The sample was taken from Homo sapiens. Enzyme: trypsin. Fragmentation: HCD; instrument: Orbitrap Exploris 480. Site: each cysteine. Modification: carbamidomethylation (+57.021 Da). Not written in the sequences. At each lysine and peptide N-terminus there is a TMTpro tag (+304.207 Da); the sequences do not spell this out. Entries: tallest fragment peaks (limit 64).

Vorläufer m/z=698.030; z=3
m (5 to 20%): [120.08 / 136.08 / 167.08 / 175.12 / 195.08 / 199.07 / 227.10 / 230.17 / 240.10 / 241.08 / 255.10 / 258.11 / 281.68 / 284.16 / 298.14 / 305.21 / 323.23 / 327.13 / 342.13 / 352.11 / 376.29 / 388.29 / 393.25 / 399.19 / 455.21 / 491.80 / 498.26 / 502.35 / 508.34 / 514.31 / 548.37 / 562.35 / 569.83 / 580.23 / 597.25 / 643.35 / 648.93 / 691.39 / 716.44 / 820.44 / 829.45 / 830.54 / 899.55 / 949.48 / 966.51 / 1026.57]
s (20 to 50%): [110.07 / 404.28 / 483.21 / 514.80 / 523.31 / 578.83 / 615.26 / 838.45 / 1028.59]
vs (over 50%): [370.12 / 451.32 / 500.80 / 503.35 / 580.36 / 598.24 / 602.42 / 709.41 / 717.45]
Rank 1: VVVDLS[Phospho]EQEEEK (prob. 0.99)
PTMs: phosphorylation on S6 | Matched intensity: 48% | Backbone bonds with an ion: 10 of 11 | Protein match: tRNA (guanine(26)-N(2))-dimethyltransferase (TRMT1, Q9NXH9) | Observed mass: 2091.068 Da | Residues whose order the peaks leave open: S6-E7
Explained peaks: 240.10 EQ-H2O internal; 258.11 EQ internal; 281.68 y2-H2O++; 305.21 intact tag; 376.29 a1; 404.28 b1; 451.32 y1; 503.35 b2; 562.35 y2-H2O; 580.36 y2; 602.42 b3; 691.39 y3-H2O; 709.41 y3; 717.45 b4; 820.44 y4-H2O; 830.54 b5; 838.45 y4; 899.55 b6-H3PO4; 949.48 y5-NH3; 966.51 y5; 1028.59 b7-H3PO4